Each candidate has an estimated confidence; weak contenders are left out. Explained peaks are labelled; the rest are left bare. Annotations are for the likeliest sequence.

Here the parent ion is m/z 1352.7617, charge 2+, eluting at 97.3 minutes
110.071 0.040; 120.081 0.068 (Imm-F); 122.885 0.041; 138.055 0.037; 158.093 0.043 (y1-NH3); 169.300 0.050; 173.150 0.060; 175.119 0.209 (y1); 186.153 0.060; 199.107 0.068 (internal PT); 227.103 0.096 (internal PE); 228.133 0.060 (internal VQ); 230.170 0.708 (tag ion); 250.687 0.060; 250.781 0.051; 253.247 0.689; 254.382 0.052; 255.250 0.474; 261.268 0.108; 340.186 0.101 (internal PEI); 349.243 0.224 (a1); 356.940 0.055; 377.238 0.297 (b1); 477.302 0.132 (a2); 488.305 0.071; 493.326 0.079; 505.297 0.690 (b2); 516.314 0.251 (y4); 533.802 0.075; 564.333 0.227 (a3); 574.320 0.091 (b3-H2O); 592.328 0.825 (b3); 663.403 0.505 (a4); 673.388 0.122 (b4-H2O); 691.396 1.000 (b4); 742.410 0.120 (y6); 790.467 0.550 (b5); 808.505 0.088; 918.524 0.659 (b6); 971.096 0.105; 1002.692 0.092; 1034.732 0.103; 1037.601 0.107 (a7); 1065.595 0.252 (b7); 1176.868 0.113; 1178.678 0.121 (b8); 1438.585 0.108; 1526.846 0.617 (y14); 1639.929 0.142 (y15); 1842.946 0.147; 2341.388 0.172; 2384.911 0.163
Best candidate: [TMT6plex]-FQSVVQFIPTVSTVLSPEIVER (confidence 99%)
PTMs: a TMT 6/10/11-plex tag on the N-terminus; Mass error: +1.4 ppm; Backbone bonds with an ion: 11 of 21; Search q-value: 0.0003; Measured neutral mass: 2703.509 Da; Order taken from the database: P9-S16, P17-E18, I19-E21

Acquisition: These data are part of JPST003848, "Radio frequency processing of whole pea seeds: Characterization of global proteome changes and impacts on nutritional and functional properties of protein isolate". Sample: Lathyrus oleraceus subsp. oleraceus. Sample conditions: material: seed protein isolate. The proteins underwent trypsin digestion. Acquisition instrument: Q Exactive.